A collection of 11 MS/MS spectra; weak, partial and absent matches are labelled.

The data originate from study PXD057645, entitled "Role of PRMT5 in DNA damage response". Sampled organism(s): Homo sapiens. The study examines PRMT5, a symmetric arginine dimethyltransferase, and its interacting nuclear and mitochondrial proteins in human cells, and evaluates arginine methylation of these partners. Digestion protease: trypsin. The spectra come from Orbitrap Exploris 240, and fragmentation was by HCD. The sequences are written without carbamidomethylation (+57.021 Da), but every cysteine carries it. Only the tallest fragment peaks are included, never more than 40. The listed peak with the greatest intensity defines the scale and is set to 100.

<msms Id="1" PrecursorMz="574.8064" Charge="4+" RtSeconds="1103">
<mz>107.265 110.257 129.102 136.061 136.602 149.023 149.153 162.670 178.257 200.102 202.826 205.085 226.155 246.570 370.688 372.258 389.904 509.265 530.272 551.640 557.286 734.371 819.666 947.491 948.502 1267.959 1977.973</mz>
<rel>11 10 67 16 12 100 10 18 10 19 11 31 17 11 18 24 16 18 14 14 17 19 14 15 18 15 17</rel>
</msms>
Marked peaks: none made
Proposed peptides: no reliable match

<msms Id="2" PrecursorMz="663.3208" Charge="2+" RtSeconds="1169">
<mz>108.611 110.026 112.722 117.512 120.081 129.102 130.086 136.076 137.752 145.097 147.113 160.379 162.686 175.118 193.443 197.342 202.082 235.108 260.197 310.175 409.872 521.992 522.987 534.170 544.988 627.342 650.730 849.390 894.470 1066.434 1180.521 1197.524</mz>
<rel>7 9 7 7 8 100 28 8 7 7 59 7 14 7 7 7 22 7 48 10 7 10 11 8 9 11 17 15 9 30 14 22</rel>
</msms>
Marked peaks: 129.10 (y1-H2O), 147.11 (y1), 260.20 (y2), 1066.43 (b10), 130.09 (y1-NH3), 1197.52 (y11), 202.08 (internal SN), 849.39 (y8), 1180.52 (y11-NH3), 120.08 (imm. F), 235.11 (internal FS)
Proposed peptides: {"KSNFSNSADDIK": 0.90}
Mods: none
Calculated mass: 1324.6259 Da
Error: +0.9 ppm
Matched intensity: 66%
Backbone bonds with an ion: 4 of 11
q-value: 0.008
Protein: Chromobox protein homolog 5 (CBX5, P45973)

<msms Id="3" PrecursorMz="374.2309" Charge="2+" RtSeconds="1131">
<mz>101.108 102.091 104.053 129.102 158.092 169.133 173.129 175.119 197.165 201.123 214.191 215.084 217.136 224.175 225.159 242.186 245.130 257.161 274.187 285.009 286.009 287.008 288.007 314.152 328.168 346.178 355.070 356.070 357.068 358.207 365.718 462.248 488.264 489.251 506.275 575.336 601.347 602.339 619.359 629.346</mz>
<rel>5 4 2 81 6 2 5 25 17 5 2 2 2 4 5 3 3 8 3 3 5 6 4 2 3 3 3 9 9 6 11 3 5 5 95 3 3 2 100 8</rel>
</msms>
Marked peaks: none made
Proposed peptides: no reliable match

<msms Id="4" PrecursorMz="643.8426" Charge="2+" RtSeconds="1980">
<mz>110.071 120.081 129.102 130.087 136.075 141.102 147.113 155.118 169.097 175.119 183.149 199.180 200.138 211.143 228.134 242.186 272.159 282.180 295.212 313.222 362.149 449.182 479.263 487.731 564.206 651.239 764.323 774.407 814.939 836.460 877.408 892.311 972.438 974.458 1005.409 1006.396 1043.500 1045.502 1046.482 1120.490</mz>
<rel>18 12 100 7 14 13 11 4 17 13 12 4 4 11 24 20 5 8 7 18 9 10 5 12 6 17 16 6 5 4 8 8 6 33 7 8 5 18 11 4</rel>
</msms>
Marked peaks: none made
Proposed peptides: unknown

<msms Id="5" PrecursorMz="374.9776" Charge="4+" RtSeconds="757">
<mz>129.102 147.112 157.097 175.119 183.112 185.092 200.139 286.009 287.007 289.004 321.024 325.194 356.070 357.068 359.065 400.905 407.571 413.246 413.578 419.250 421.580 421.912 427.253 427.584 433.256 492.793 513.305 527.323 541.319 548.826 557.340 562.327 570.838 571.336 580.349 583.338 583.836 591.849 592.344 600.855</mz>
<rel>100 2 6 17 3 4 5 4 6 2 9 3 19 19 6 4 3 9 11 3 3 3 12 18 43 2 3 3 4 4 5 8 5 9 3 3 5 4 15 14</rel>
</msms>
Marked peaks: none made
Proposed peptides: no peptide assigned

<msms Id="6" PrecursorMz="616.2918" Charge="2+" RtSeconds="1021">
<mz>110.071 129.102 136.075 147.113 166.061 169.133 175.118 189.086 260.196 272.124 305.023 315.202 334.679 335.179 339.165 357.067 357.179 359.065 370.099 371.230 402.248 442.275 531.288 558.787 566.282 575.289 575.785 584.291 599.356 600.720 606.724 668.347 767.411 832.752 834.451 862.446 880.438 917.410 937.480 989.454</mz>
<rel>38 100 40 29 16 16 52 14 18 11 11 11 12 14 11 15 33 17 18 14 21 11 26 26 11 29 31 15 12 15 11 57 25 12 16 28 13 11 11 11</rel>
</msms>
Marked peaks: none made
Proposed peptides: no reliable match

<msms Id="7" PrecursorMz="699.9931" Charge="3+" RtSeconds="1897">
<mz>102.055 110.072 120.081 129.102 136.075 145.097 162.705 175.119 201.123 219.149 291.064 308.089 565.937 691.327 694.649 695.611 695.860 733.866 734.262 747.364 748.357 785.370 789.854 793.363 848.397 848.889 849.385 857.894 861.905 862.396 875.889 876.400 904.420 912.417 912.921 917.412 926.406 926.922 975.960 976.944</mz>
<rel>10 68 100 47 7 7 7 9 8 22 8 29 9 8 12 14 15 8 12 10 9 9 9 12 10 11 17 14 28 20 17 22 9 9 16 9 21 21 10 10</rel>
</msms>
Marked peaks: none made
Proposed peptides: unassigned

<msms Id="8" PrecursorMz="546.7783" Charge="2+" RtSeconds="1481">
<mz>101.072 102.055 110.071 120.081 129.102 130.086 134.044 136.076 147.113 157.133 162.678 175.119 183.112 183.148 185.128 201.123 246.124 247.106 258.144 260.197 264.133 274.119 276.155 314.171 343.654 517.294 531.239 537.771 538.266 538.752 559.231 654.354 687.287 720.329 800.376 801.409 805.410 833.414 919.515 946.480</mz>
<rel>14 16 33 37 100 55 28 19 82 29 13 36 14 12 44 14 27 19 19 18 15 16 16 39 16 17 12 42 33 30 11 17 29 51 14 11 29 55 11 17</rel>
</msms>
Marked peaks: none made
Proposed peptides: no confident match

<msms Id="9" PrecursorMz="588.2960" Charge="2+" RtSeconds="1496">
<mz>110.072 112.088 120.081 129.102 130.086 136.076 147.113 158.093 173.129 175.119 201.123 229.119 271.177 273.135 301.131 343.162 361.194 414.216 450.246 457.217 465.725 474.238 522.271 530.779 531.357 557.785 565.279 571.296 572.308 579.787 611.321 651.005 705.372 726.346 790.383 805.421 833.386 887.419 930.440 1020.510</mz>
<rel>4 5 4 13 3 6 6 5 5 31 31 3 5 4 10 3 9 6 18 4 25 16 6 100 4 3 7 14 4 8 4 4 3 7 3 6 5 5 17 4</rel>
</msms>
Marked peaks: 530.78 (y8^2), 201.12 (a2), 175.12 (y1), 465.73 (y7-NH3^2), 450.25 (y3), 930.44 (y7-NH3), 474.24 (y7^2), 361.19 (y5^2), 579.79 (parent-NH3^2), 726.35 (b6), 565.28 (y4), 522.27 (y8-NH3^2), 112.09 (imm. R-NH3), 833.39 (y6-NH3), 158.09 (y1-NH3), 120.08 (imm. F), 611.32 (b5), 229.12 (b2)
Proposed peptides: {"DLPERDQFR": 0.80}

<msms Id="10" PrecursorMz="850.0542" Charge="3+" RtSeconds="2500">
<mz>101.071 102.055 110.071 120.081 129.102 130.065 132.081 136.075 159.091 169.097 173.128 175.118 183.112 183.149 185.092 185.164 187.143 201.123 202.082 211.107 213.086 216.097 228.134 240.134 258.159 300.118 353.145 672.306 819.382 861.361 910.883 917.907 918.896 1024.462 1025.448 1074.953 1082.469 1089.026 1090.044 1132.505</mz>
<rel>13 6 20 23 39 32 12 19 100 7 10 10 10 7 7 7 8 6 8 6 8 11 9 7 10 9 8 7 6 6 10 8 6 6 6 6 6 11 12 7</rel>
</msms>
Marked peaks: none made
Proposed peptides: none found

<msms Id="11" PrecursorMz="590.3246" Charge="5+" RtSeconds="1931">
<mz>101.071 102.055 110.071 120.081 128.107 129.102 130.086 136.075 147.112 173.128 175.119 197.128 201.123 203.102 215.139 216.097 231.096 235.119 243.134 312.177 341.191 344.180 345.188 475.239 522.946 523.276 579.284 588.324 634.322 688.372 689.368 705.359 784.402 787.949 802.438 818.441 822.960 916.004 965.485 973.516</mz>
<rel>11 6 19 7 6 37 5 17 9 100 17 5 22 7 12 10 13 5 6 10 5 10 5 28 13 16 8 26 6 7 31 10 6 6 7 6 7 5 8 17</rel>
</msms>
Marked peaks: 173.13 (a2), 689.37 (y5), 475.24 (y3), 588.32 (y4), 201.12 (b2), 110.07 (imm. H), 136.08 (imm. Y), 175.12 (y1), 231.10 (internal TE), 215.14 (internal LT), 312.18 (y2), 344.18 (internal TEL), 579.28 (y10-NH3^2), 965.49 (y17-H2O^2), 203.10 (internal TE-CO), 102.06 (imm. E), 243.13 (internal EL), 345.19 (y5^2), 197.13 (internal LT-H2O)
Proposed peptides: {"TVTELVTKKKPKAEGYAEGDLTLYHR": 0.60}